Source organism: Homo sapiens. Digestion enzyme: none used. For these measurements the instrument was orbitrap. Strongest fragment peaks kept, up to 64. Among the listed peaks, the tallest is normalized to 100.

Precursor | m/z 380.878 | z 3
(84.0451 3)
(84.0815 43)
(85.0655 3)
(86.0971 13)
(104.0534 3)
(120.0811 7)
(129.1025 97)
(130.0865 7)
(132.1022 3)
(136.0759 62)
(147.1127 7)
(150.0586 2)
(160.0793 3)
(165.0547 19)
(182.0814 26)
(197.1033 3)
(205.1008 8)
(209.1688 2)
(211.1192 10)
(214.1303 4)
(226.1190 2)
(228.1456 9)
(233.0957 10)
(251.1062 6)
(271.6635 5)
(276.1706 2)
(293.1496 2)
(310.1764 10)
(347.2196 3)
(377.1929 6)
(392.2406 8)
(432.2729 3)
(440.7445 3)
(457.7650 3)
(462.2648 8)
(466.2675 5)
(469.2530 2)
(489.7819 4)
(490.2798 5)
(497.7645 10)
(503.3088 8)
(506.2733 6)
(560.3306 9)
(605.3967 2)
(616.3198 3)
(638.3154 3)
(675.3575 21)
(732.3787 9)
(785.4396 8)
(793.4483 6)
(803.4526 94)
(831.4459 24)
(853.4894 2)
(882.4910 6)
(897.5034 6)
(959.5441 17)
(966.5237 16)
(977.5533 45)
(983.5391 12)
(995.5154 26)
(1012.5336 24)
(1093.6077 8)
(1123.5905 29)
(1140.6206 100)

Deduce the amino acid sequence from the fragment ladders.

Precursor neutral mass is 1139.612 Da (m/z 380.878, charge state 3+).

y ions, from the C-terminus, starting at water plus a proton (19.018):
y1 182.0814: +163.0636 = Y
y2 310.1764: +128.0950 = K
y(n) 466.2675: +156.0911 = perhaps R, or G + V (order unknown)
y(n) 638.3154: +172.0479 = perhaps D + G (order unknown)
Interval from the last y ion to the full peptide (MH+): 502.30 = an unresolved gap

The b series is read from the N-terminus and starts from a proton (1.007):
b2 228.1456: +227.1383 = perhaps A + R, or L/I + N, or Q + V (order unknown)
b4 503.3088: +275.1632 = perhaps F + K (order unknown)
b5 560.3306: +57.0218 = G
b6 675.3575: +115.0269 = D
b7 732.3787: +57.0212 = G
b8 831.4459: +99.0672 = V
b9 959.5441: +128.0982 = K
From: last b ion; to: whole peptide (MH+ - H2O); difference: 163.06 = Y

Partial sequence: [gap 227.1383][gap 275.1632]GDGVKY.

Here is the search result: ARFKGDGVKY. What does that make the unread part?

AR weighs 227.138, for the gap of 227.1383.
FK weighs 275.163, for the gap of 275.1632.
Its calculated mass is 1139.609 Da, and the precursor gives 1139.612.

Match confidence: very strong, 99%
Peak labels: p 1140.6206, a8 803.4526, Imm-Y 136.0759, Imm-K-NH3 84.0815, y1 182.0814, b8 831.4459, b6 675.3575, b9 959.5441, y2 310.1764, b2-NH3 211.1192, b7 732.3787, b5 560.3306, b2 228.1456, b4 503.3088, Imm-F 120.0811, b5-H2O++ 271.6635, y4 466.2675, RFK internal 432.2729, a3 347.2196, y6 638.3154, y2-NH3 293.1496